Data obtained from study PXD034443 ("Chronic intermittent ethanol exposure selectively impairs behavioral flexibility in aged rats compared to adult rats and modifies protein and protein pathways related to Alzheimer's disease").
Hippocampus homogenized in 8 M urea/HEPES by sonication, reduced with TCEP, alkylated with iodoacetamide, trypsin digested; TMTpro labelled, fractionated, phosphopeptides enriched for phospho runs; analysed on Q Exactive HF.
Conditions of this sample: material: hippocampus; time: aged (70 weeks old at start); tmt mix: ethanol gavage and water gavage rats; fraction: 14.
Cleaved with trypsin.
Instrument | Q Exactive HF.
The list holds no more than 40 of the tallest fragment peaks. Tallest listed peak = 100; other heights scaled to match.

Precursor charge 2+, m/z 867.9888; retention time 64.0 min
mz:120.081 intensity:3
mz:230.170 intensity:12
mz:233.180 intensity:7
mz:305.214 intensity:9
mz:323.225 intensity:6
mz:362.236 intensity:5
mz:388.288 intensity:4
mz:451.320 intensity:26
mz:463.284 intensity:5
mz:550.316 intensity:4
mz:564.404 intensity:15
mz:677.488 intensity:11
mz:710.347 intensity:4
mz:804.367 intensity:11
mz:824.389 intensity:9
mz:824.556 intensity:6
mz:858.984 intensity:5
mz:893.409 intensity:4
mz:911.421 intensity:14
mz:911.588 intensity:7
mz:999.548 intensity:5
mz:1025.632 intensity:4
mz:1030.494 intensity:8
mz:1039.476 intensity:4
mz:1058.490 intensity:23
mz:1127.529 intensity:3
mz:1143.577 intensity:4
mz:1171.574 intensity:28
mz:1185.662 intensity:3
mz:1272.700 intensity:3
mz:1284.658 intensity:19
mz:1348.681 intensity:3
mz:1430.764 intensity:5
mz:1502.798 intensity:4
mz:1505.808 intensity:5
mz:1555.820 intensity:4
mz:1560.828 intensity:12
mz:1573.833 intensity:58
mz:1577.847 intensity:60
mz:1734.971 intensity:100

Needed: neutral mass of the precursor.
1733.963 Da; that is (m/z − 1.00728) times 2.

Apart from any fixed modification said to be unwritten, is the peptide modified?
Yes, it is modified: a TMTpro tag on the N-terminus, carbamidomethylation on C4 and a TMTpro tag on K10.

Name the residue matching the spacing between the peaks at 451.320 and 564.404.
For a gap of 113.084, the match is leucine or isoleucine (L/I), with residue mass 113.084.

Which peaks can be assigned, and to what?
m/z 120.081: immonium F
m/z 305.214: cleaved tag
m/z 362.236: b1
m/z 451.320: y1
m/z 463.284: b2
m/z 550.316: b3
m/z 564.404: y2
m/z 677.488: y3
m/z 710.347: b4
m/z 824.389: b5
m/z 824.556: y4
m/z 858.984: prec-H2O^2
m/z 893.409: b6-H2O
m/z 911.421: b6
m/z 911.588: y5
m/z 1025.632: y6
m/z 1030.494: a7
m/z 1058.490: b7
m/z 1143.577: a8
m/z 1171.574: b8
m/z 1185.662: y7
m/z 1272.700: y8
m/z 1284.658: b9
m/z 1734.971: prec

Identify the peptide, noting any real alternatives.
[TMTpro]-GTSC[Carbamidomethyl]NSFLLK[TMTpro]
Est. probability: 99%
Other possibilities: none close

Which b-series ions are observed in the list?
b1, b2, b3, b4, b5, b6, b7, b8 and b9.

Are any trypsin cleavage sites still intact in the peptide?
It has none.

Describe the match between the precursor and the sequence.
The deviation from the calculated m/z of 867.9888 is -0.1 ppm.

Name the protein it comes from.
Cocaine- and amphetamine-regulated transcript protein (Cartpt, P49192), residues 118 to 127.